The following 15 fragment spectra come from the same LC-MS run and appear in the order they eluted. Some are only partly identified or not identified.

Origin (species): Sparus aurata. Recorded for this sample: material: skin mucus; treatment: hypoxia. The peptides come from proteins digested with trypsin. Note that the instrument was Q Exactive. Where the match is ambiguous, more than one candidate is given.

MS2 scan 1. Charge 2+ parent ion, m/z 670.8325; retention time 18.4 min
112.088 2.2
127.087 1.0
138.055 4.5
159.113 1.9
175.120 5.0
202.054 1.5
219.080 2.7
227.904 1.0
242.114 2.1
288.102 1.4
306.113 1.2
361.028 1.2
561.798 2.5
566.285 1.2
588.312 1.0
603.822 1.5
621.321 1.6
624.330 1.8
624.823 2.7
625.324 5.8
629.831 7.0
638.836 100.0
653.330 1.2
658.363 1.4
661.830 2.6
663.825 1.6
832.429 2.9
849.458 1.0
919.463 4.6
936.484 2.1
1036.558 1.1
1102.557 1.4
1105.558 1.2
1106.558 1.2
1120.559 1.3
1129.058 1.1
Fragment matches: 175.120 -> y1 +R, 849.458 -> y8, 936.484 -> y9 +S, 561.798 -> y11^2+ +SV, 219.080 -> b2 +AM[Oxidation], 306.113 -> b3 +S, 658.363 -> y6-NH3, 832.429 -> y8-NH3, 919.463 -> y9-NH3, 1105.558 -> y11-NH3, 242.114 -> b3-CH4SO, 288.102 -> b3-H2O, 1102.557 -> b12-CH4SO, 638.836 -> precursor-CH4SO^2+, 661.830 -> precursor-H2O^2+, 112.088 -> R-NH3 immonium, 1106.558 -> y11-NH3 13C
Proposed peptide: AM[Oxidation]SVSSSSSGIRR - fairly high, 90%

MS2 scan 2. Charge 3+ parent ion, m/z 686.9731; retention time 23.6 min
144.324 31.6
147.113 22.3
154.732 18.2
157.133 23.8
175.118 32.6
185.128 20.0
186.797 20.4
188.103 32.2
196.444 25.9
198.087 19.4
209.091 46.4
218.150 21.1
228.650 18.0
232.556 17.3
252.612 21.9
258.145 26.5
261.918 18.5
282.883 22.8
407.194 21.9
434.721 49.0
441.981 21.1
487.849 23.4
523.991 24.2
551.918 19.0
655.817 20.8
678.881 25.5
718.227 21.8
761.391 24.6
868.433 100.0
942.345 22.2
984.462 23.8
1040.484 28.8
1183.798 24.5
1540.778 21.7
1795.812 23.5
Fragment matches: none made
Proposed peptide: no confident match

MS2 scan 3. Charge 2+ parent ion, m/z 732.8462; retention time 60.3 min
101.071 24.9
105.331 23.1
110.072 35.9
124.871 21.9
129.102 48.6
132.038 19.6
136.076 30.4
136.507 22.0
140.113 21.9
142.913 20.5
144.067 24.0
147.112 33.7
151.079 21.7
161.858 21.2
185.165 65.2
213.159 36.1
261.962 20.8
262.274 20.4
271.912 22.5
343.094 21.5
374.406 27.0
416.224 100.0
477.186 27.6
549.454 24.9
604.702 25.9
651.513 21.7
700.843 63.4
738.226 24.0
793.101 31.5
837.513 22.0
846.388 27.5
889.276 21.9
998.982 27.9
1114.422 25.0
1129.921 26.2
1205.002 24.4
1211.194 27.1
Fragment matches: none made
Proposed peptide: no reliable match

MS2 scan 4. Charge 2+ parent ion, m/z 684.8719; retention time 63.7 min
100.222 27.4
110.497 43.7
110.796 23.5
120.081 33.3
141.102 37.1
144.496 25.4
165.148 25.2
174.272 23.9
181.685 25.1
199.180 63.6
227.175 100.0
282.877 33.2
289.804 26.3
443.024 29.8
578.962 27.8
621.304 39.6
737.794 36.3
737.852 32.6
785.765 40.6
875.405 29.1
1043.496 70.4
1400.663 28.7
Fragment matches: 875.405 -> y8, 1043.496 -> y10 +PA, 227.175 -> b2 +LL, 199.180 -> a2
Proposed peptide: LLVPAAEGEDNLK - fairly high, 90%

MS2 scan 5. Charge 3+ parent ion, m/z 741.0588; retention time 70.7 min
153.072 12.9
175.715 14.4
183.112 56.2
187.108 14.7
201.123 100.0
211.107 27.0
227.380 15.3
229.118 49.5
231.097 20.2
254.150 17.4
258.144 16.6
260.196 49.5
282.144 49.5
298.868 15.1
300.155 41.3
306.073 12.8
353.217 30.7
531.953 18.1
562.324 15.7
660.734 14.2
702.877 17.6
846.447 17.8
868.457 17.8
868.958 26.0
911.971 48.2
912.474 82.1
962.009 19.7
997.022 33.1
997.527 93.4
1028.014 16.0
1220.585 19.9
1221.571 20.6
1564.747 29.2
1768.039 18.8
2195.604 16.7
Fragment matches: 260.196 -> y2 +IK, 868.457 -> y15^2+, 911.971 -> y16^2+ +S, 997.022 -> y18^2+ +AV, 229.118 -> b2 +EV, 300.155 -> b3 +A, 211.107 -> b2-H2O, 282.144 -> b3-H2O, 201.123 -> a2, 187.108 -> internal-VS, 231.097 -> internal-TE, 258.144 -> internal-AVS, 868.958 -> y15^2+ 13C, 912.474 -> y16^2+ 13C
Proposed peptide: EVAVSTETLQTSRSEITEIK - fairly high, 90%

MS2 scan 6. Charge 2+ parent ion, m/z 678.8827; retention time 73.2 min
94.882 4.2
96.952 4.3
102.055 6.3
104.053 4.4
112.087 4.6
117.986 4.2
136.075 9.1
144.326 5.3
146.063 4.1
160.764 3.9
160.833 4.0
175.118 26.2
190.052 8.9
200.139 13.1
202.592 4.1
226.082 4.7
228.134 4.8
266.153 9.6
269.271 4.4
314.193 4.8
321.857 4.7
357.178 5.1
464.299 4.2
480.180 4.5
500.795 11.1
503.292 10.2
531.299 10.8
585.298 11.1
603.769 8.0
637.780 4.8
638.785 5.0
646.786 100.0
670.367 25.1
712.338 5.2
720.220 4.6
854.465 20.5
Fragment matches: 175.118 -> y1 +R, 503.292 -> y4 +SLQ, 500.795 -> y8^2+, 228.134 -> b2 +NL, 357.178 -> b3 +E, 854.465 -> b7, 200.139 -> a2, 670.367 -> precursor-NH3^2+, 102.055 -> E immonium, 112.087 -> R-NH3 immonium
Proposed peptide: NLELRLDSLQR - fairly high, 90%

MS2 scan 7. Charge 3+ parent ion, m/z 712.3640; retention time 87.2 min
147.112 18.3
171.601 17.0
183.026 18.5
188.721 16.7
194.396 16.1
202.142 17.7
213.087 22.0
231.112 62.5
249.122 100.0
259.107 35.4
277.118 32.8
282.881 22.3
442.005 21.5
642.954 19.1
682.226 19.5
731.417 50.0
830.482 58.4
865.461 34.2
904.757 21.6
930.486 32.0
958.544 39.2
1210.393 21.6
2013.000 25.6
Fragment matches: 147.112 -> y1 +K, 731.417 -> y5, 830.482 -> y6 +V, 958.544 -> y7 +Q, 865.461 -> y15^2+, 277.118 -> b2 +EF, 259.107 -> b2-H2O, 249.122 -> a2
Proposed peptide: EFETAGKEDGLQVWRIEK - fairly high, 90%

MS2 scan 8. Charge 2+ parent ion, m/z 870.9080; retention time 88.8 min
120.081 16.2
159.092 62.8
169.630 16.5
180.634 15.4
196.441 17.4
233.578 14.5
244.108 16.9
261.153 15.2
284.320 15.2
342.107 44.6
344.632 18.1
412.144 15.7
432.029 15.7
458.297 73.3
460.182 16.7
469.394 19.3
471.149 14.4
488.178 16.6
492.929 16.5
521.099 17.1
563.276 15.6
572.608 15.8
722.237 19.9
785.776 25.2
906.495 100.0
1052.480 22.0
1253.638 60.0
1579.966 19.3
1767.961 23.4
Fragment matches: 458.297 -> y4, 906.495 -> y8, 1253.638 -> y11 +PSY, 244.108 -> b2 +WG, 488.178 -> b4 +DE, 460.182 -> a4, 159.092 -> W immonium
Proposed peptide: WGDEPSYPTSYPTLK - fairly high, 90%

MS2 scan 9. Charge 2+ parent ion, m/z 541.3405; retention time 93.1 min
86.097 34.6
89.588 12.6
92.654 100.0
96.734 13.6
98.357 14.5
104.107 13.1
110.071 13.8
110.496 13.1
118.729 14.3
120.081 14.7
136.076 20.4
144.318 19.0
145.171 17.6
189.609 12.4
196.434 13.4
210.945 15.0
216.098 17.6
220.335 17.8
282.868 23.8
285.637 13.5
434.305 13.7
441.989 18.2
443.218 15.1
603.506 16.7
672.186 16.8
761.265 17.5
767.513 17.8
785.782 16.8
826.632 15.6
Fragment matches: 767.513 -> y7, 216.098 -> b3 +SGA, 86.097 -> L/I immonium
Proposed peptide: SGAVPVGLLLR - low, 60%

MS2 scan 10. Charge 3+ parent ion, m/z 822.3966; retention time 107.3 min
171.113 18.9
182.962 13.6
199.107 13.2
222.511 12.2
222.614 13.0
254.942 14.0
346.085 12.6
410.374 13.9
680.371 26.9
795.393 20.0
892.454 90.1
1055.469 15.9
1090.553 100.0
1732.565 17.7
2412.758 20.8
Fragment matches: 680.371 -> y6, 795.393 -> y7 +D, 892.454 -> y8 +P, 1090.553 -> y10 +PT, 171.113 -> internal-GL, 199.107 -> internal-PT
Proposed peptide: SSSTGNLLENDGSLPTPDYGLTAR - low, 60%

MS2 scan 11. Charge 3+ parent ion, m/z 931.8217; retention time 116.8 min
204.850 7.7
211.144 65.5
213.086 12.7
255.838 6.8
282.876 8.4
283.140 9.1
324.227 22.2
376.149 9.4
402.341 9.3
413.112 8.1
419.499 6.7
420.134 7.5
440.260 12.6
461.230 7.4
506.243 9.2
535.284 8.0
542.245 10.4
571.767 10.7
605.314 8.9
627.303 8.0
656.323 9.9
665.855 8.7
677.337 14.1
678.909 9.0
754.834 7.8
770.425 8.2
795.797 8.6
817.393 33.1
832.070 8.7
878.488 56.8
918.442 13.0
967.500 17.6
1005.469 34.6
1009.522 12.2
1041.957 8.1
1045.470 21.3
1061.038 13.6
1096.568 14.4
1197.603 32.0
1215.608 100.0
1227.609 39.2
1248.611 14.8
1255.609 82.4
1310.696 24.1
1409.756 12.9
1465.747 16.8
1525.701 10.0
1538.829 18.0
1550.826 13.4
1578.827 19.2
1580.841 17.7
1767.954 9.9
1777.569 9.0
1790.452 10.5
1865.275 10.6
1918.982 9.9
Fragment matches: 506.243 -> y4, 605.314 -> y5 +V, 817.393 -> y7 +PD, 918.442 -> y8 +T, 1005.469 -> y9 +S, 1215.608 -> y11 +PL, 1538.829 -> y14 +PIL, 1045.470 -> b9, 571.767 -> b10^2+ +P, 1255.609 -> b11 +I, 1465.747 -> b13 +PI, 1578.827 -> b14 +L, 1197.603 -> y11-H2O, 1227.609 -> a11, 1550.826 -> a14, 211.144 -> internal-PI, 213.086 -> internal-PD, 324.227 -> internal-IPI, 542.245 -> internal-PDVET
Proposed peptide: LAQDNRMESPIPILPLSTPDVETEK - fairly high, 90%

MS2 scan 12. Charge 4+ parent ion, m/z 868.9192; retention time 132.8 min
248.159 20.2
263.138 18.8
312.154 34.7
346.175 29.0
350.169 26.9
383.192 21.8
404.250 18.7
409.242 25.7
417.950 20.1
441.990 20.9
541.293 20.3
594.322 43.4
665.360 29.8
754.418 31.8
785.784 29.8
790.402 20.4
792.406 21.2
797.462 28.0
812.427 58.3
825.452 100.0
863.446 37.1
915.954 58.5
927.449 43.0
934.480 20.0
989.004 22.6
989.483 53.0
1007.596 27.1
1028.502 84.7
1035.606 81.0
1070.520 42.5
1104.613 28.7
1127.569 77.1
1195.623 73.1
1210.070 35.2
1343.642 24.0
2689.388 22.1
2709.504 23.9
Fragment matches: 409.242 -> y3 +YVK, 594.322 -> y5 +GQ, 665.360 -> y6 +A, 812.427 -> y7 +F, 927.449 -> y8 +D, 1028.502 -> y9 +T, 1127.569 -> y10 +V, 1343.642 -> y12 +SE, 754.418 -> b6, 825.452 -> b7 +A, 1195.623 -> b10 +PIC[Carbamidomethyl], 797.462 -> a7, 263.138 -> internal-YV, 312.154 -> internal-PVD, 383.192 -> internal-PVDA
Proposed peptide: IIQRDQAPIC[Carbamidomethyl]PVDASGC[Carbamidomethyl]FTSEVTDFAGQYVK - fairly high, 90%

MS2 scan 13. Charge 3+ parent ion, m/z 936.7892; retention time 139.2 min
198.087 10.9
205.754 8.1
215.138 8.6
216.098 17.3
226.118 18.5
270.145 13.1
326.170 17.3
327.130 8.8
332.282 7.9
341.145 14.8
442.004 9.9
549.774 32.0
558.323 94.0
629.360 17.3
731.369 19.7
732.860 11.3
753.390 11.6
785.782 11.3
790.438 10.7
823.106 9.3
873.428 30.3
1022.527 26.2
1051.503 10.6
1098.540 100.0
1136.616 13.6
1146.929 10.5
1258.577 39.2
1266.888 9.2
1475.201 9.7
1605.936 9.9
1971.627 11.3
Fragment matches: 558.323 -> y6, 629.360 -> y7 +A, 873.428 -> y9 +DE, 1098.540 -> y11 +PQ, 549.774 -> y11^2+, 1258.577 -> y12 +C[Carbamidomethyl], 270.145 -> b3 +APT, 1022.527 -> b9, 198.087 -> internal-NT-H2O, 216.098 -> internal-NT, 226.118 -> internal-PQ, 326.170 -> internal-PLD, 341.145 -> internal-PQD, 753.390 -> internal-PLDWLQ
Proposed peptide: APTPLDWLQLENTAC[Carbamidomethyl]PQDEAPGSGLK - fairly high, 90%

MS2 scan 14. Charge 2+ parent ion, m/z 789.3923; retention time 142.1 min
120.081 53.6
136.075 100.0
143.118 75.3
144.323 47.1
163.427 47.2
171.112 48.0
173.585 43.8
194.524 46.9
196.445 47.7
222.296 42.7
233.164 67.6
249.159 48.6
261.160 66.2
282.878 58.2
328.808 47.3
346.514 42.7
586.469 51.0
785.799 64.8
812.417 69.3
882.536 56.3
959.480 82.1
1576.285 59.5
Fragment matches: 812.417 -> y8, 959.480 -> y9 +F, 171.112 -> b2 +GL, 143.118 -> a2, 120.081 -> F immonium, 136.075 -> Y immonium
Proposed peptide: GLGDYIFSFASTATK - low, 60%

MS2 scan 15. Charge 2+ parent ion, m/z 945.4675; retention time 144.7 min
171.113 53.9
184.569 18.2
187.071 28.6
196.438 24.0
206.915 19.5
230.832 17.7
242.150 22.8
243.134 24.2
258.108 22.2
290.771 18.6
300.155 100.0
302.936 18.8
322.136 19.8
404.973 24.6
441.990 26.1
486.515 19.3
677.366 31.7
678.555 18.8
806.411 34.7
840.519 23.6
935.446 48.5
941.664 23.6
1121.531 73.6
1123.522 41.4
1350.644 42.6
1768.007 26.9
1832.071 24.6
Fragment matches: 677.366 -> y6, 806.411 -> y7 +E, 935.446 -> y8 +E, 1121.531 -> y9 +W, 171.113 -> b2 +LG, 300.155 -> b3 +E, 187.071 -> internal-GE, 242.150 -> internal-IQ, 243.134 -> internal-EI, 258.108 -> internal-QE
Proposed peptide: LGEIQEVWEELNATMK - fairly high, 90%